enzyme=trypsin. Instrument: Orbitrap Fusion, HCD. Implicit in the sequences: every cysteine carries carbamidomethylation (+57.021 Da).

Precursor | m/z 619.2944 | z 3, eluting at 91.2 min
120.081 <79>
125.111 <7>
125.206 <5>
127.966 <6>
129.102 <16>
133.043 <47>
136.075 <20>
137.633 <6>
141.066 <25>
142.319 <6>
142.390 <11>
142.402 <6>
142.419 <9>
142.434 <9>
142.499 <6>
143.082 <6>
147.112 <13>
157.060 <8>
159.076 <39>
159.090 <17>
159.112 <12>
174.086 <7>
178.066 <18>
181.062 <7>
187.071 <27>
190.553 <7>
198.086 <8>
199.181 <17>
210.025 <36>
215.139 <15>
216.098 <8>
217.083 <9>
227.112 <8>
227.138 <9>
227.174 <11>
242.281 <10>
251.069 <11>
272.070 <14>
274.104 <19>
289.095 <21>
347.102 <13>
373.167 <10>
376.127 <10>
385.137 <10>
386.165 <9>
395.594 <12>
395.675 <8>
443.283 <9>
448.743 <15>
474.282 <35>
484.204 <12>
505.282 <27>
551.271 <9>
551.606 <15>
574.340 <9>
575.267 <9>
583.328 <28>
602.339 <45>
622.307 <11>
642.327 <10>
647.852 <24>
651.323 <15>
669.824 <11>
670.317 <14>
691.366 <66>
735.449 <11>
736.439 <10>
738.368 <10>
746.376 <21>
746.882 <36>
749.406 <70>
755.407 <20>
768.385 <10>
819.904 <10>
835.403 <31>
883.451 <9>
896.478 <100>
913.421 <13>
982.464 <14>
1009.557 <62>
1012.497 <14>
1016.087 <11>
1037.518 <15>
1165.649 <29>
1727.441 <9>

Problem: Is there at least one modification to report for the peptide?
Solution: None to report.

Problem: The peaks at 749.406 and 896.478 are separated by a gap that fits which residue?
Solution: Taking the difference yields 147.072, in agreement with phenylalanine (F), residue mass 147.068.

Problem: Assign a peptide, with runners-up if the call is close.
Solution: GECQSEGVLFFQGNRK (0.99)

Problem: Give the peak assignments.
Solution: y7 = 896.478, F immonium = 120.081, y6 = 749.406, y12(2+) = 691.366, y8 = 1009.557, C(cam) immonium = 133.043, y5 = 602.339, a2 = 159.076, y13-17(2+) = 746.882, y4 = 474.282, y14(2+) = 835.403, y10 = 1165.649, y10(2+) = 583.328, y8(2+) = 505.282, b2 = 187.071, y11(2+) = 647.852, internal CQ = 289.095, y13-18(2+) = 746.376, y13(2+) = 755.407, internal SEG = 274.104, y1-18 = 129.102, y7(2+) = 448.743, y1 = 147.112, b3 = 347.102, internal CQS = 376.127, internal SE = 217.083, internal QS-18 = 198.086, internal QS = 216.098

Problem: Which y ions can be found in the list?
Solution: y1, y4, y5, y6, y7, y8, y10, y11, y12, y13 and y14.

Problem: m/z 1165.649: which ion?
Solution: Assignment for m/z 1165.649: y10, i.e. the last 10 residues (GVLFFQGNRK), charge 1+.

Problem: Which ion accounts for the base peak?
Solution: Ion y7 is the peak at m/z 896.478: the last 7 residues (FFQGNRK), charge 1+.

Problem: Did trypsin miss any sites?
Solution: Missed sites: 1, after R15.